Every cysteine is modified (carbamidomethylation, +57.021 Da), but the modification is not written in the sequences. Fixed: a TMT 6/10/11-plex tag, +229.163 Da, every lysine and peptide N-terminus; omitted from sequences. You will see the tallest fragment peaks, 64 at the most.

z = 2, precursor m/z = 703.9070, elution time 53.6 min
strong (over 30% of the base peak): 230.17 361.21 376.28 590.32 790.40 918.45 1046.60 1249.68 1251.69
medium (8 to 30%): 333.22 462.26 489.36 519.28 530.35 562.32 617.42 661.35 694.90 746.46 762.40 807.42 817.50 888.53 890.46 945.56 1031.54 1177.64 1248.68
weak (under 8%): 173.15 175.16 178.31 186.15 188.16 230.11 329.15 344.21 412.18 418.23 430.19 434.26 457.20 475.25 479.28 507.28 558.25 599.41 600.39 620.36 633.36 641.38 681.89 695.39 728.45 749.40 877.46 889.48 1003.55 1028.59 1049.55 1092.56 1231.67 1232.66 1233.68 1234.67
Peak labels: 376.28: y1, 489.36: y2, 617.42: y3, 746.46: y4, 817.50: y5, 888.53: y6, 945.56: y7, 1046.60: y8, 361.21: b1, 462.26: b2, 519.28: b3, 590.32: b4, 661.35: b5, 790.40: b6, 918.45: b7, 1031.54: b8, 599.41: y3-H2O, 600.39: y3-NH3, 728.45: y4-H2O, 1028.59: y8-H2O, 333.22: a1, 434.26: a2, 562.32: a4, 633.36: a5, 762.40: a6, 890.46: a7, 1003.55: a8, 694.90: prec-H2O++, 695.39: prec-NH3++, 230.11: internal-TGA, 329.15: internal-AEQ, 230.17: whole tag
Peptide call: MTGAAEQIK
Probability: 99%
Modifications: only the fixed ones; Formula: C55[13C]8H109N13[15N]2O18S; Mass error: -0.7 ppm; Share of listed intensity explained: 72%; Backbone bonds with an ion: 8 of 8; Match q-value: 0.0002; From protein: Translationally-controlled tumor protein (Tpt1, P63028); Taxon: Mus musculus; Measured neutral mass: 1405.799 Da; Residues the ladder does not order: none

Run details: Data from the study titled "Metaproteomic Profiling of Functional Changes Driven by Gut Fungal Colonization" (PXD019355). Taxon: Mus musculus. Sample details: material: jejunal tissue. The peptides result from digestion with trypsin. MS/MS on Orbitrap Fusion Lumos, fragmentation by HCD.